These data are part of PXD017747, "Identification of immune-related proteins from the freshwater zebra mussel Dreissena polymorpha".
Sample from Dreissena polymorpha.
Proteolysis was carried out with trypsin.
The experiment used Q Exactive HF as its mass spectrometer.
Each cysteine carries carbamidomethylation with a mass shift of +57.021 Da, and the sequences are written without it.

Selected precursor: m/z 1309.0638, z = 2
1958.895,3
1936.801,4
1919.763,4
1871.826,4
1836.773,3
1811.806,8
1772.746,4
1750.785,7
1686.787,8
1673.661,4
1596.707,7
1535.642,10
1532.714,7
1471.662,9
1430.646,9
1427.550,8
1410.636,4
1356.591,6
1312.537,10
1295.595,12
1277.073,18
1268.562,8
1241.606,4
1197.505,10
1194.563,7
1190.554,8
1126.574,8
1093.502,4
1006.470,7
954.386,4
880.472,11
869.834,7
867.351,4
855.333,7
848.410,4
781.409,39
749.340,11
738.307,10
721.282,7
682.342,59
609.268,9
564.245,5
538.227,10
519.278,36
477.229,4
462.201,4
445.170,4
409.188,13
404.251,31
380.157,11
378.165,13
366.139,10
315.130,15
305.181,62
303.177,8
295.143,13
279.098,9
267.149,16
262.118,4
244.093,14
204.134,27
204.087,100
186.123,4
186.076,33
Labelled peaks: 204.134 (y_2) | 305.181 (y_3) | 404.251 (y_4) | 519.278 (y_5) | 682.342 (y_6) | 781.409 (y_7) | 880.472 (y_8) | 1535.642 (y_13) | 1750.785 (y_15) | 295.143 (b_2) | 409.188 (b_3) | 538.227 (b_4) | 609.268 (b_5) | 738.307 (b_6) | 867.351 (b_7) | 954.386 (b_8) | 1197.505 (b_10) | 1312.537 (b_11) | 1427.550 (b_12) | 186.123 (y_2-H2O) | 1126.574 (y_10-CH4SO) | 1241.606 (y_11-CH4SO) | 1471.662 (y_13-CH4SO) | 1686.787 (y_15-CH4SO) | 721.282 (b_6-NH3) | 1673.661 (b_14-CH4SO) | 267.149 (a_2) | 1277.073 (parent-CH4SO^2) | 244.093 (internal NE) | 262.118 (internal FN) | 279.098 (internal YD) | 315.130 (internal NEA) | 378.165 (internal VYD) | 462.201 (internal FNEA)
Top candidate: FFNEAEESKDDDM(+15.99)YVVYDVTGK, confident, 99%
Modified residues: oxidation on M13
Elemental formula: C115H165N25O43S
Error: -3.2 ppm
Matched intensity: 62%
Backbone bonds with an ion: 18 of 21
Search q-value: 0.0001
Source protein: Alpha-2-macroglobulin (DPMN_107739, A0A9D4K7I7)
Species: Dreissena polymorpha